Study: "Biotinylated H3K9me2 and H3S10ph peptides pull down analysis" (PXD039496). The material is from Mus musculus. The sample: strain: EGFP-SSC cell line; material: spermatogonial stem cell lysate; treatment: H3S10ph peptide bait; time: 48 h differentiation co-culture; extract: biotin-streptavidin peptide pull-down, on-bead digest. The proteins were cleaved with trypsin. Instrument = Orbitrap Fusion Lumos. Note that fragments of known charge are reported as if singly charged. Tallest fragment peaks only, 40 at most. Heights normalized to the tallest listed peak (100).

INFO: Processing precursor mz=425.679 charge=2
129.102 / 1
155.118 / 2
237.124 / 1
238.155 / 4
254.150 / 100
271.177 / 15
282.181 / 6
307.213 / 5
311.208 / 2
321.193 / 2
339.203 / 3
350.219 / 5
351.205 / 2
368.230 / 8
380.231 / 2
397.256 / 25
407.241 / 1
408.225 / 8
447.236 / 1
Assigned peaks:
* 447.236 = y4
* 129.102 = y1-H2O
Peptide call: DC[Carbamidomethyl]QGGWK 0.60
Measured neutral mass: 849.343 Da